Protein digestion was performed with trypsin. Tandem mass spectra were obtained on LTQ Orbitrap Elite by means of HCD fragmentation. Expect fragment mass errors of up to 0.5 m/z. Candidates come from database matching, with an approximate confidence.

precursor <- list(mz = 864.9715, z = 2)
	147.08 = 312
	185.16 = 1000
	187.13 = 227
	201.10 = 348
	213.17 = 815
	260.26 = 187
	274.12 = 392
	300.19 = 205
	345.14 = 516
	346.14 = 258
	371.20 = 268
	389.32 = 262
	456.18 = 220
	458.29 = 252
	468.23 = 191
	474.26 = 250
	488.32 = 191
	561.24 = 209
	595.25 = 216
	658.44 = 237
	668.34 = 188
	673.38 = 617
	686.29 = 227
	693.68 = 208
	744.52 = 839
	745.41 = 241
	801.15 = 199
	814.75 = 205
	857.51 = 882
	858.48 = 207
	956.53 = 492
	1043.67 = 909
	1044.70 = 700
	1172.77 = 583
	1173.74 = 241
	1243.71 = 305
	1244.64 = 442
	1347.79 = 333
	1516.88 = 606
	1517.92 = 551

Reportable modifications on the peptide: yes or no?
None.

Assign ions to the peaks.
mz,ion
147.08,y1 +K
260.26,y2 +I
389.32,y3 +E
488.32,y4 +V
673.38,y6 +NA
744.52,y7 +A
857.51,y8 +L
956.53,y9 +V
1043.67,y10 +S
1172.77,y11 +E
1243.71,y12 +A
1516.88,y15 +SGE
213.17,b2 +LV
300.19,b3 +S
686.29,b7
371.20,y3-18
468.23,b5-18
668.34,b7-18
185.16,a2
458.29,a5
658.44,a7
745.41,y7 isotope
858.48,y8 isotope
1044.70,y10 isotope
1173.74,y11 isotope
1517.92,y15 isotope

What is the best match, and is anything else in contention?
- LVSGEAESVLANAVEIK (firm, 99%)